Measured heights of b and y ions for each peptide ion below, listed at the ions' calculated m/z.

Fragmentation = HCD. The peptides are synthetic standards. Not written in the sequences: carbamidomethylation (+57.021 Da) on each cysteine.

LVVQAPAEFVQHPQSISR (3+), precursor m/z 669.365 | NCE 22
213.160 21 b2
312.228 6 b3
440.287 4 b4
511.324 10 b5
526.286 1 y9++
599.820 3 y10++
664.341 2 y11++
687.378 5 y6
699.860 2 y12++
748.386 100 y13++
783.905 56 y14++
824.437 2 y7
847.934 31 y15++
897.468 44 y16++
947.003 2 y17++
952.496 2 y8
1051.564 1 y9
1198.633 1 y10

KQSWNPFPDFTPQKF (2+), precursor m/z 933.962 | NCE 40
166.086 4 y1
257.161 34 b2
294.181 100 y2
344.193 12 b3
422.240 7 y3
519.293 64 y4
530.272 10 b4
620.340 10 y5
644.315 22 b5
741.368 6 b6
767.409 4 y6
888.436 16 b7
979.488 17 y8
1100.516 4 b9
1223.609 5 y10
1348.632 2 b11

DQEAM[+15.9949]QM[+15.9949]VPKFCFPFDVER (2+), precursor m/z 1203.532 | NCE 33
175.119 19 y1
244.093 14 b2
304.162 8 y2
373.135 21 b3
403.230 44 y3
444.173 23 b4
518.257 6 y4
591.208 10 b5
665.325 2 y5
719.266 9 b6
721.350 10 y11++
762.378 48 y6
844.402 4 y13++
866.302 15 b7
908.431 8 y14++
909.446 21 y7
965.370 6 b8
981.949 5 y15++
1017.468 6 y16++
1069.477 23 y8
1081.989 7 y17++
1146.018 2 y18++
1216.546 27 y9
1344.641 6 y10
1441.693 100 y11
1540.762 10 y12

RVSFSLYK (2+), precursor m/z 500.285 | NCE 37
147.113 76 y1
256.177 2 b2
289.158 2 b5++
310.176 43 y2
343.209 5 b3
423.260 3 y3
490.277 18 b4
510.292 2 y4
577.309 100 b5
657.361 1 y5
690.393 100 b6
744.393 2 y6
843.461 2 y7
853.457 20 b7

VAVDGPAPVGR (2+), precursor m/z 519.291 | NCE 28
171.113 85 b2
175.119 6 y1
232.140 7 y2
270.181 22 b3
298.679 9 y6++
327.190 17 y7++
331.209 2 y3
384.704 3 y8++
385.208 18 b4
428.262 36 y4
434.238 26 y9++
442.230 10 b5
469.756 14 y10++
499.299 5 y5
596.352 62 y6
610.320 3 b7
653.373 83 y7
768.400 100 y8
867.468 38 y9
938.505 14 y10

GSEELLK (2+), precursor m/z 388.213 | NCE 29
145.061 57 b2
147.113 96 y1
260.197 79 y2
274.103 3 b3
359.703 13 y6++
373.281 38 y3
403.146 5 b4
502.324 84 y4
516.230 2 b5
629.314 1 b6
631.366 100 y5
718.398 6 y6

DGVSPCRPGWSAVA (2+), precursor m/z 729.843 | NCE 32
173.056 13 b2
189.123 31 y2
260.160 2 y3
272.124 49 b3
359.156 32 b4
550.769 12 y10++
556.751 6 b10++
590.293 2 y6
600.267 10 b11++
635.785 15 b12++
685.320 2 b13++
687.346 9 y7
772.341 18 b7
843.447 7 y8
869.393 2 b8
926.415 5 b9
1003.478 8 y9
1100.531 100 y10
1112.494 15 b10
1187.563 63 y11
1199.526 11 b11
1270.563 39 b12

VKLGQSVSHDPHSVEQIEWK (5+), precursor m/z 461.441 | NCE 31
147.113 70 y1
228.171 38 b2
288.163 25 y4++
333.192 100 y2
341.255 12 b3
429.226 11 b12+++
458.237 26 b13+++
462.235 81 y3
491.260 8 b14+++
502.244 2 y12+++
526.280 46 b10++
534.274 30 b15+++
574.807 7 b11++
575.319 33 y4
576.960 6 b16+++
613.367 8 b6
626.820 8 y10++
643.336 10 b12++
686.852 16 b13++
800.908 17 b15++
832.420 3 y6
1018.520 3 y8
1051.553 15 b10

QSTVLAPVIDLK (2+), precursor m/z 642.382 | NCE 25
147.113 9 y1
216.098 25 b2
260.197 9 y2
317.146 9 b3
342.718 4 y6++
375.224 11 y3
378.237 1 y7++
416.214 12 b4
434.779 2 y8++
484.313 1 y9++
488.308 7 y4
529.298 6 b5
534.837 1 y10++
587.376 2 y5
600.335 4 b6
684.429 100 y6
755.466 92 y7
796.456 1 b8
868.550 87 y8
967.619 21 y9
1024.567 1 b10
1068.666 30 y10
1155.698 8 y11